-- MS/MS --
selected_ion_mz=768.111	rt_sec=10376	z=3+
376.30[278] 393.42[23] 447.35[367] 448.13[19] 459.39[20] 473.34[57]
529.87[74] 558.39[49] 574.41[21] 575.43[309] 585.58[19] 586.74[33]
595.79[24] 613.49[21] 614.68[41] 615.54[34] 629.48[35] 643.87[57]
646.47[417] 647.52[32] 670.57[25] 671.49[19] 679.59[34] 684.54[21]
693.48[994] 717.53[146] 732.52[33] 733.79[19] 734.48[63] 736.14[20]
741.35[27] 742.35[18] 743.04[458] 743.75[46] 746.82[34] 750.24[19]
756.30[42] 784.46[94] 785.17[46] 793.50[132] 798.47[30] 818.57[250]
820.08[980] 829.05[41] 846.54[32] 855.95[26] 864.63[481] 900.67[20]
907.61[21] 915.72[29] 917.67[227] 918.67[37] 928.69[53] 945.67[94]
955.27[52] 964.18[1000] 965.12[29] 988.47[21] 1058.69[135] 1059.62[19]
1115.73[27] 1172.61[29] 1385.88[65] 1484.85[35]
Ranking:
1. [TMT6plex]-YPN[Deamidated]LQVIGGNVVTAAQAK[TMT6plex] (0.90)
2. [TMT6plex]-YPNLQ[Deamidated]VIGGNVVTAAQAK[TMT6plex] (0.05)
The doubt is over which residue is modified.
Modifications: a TMT 6/10/11-plex tag on the N-terminus, deamidation on N3 and a TMT 6/10/11-plex tag on K18
Theoretical neutral mass: 2301.3098 Da
Intensity explained: 84%
Source protein: Inosine-5'-monophosphate dehydrogenase 2 (IMPDH2, P12268)
Location: 294-311
Measured neutral mass: 2301.311 Da
Order taken from the database: P2-Q5
Fragment annotation for the first candidate: y1 (376.30), b1 (393.42), y2 (447.35), y7^2 (459.39), y3 (575.43), y4-NH3 (629.48), b10^2 (643.87), y4 (646.47), y4 isotope (647.52), y12^2 (679.59), b11-H2O^2 (684.54), b11^2 (693.48), y5 (717.53), b12^2 (743.04), y6 (818.57), b14-H2O^2 (820.08), b14^2 (829.05), b5 (846.54), b15^2 (864.63), y7-NH3 (900.67), y7 (917.67), y7 isotope (918.67), b6 (945.67), b17^2 (964.18), b7 (1058.69), b7 isotope (1059.62), b8 (1115.73), b9 (1172.61), b11 (1385.88), b12 (1484.85)

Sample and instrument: Biological source: Homo sapiens. Cleavage enzyme: trypsin. Fragmentation: CID; instrument: Orbitrap Fusion Lumos. Fragment tolerance: 0.5 m/z.